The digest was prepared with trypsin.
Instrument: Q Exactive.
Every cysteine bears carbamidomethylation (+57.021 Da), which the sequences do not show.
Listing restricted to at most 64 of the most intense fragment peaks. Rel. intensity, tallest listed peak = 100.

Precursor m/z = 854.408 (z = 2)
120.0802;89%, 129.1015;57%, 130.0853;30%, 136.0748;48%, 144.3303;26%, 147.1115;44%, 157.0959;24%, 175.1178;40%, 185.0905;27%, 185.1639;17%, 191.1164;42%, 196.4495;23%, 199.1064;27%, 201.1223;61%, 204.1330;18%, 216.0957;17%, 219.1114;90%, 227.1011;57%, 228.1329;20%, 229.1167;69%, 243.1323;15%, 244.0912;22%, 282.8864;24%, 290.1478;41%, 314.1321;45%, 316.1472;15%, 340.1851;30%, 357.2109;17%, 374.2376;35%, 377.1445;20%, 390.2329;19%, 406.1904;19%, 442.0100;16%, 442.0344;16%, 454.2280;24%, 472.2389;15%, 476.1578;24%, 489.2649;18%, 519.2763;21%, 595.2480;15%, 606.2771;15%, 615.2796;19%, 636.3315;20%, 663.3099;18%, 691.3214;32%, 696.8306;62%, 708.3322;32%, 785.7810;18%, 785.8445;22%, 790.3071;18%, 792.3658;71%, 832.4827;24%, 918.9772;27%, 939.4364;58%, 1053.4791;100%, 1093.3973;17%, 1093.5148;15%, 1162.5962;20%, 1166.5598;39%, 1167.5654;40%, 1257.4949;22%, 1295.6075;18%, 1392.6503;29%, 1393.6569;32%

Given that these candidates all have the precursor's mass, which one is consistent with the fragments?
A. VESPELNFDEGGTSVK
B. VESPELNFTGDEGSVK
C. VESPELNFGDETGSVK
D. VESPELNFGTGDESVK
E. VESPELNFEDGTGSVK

B - VESPELNFTGDEGSVK.

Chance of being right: 99%
Ions assigned:
F immonium	120.0802
y1-H2O	129.1015
y1-NH3	130.0853
y1	147.1115
a2	201.1223
b2	229.1167
int ESP	314.1321
b3	316.1472
int PEL	340.1851
y4	390.2329
int PELN	454.2280
y5	519.2763
y7	691.3214
y13++	696.8306
y8	792.3658
y9	939.4364
y10	1053.4791
y11	1166.5598
y11 13C	1167.5654
y12	1295.6075
y13	1392.6503
y13 13C	1393.6569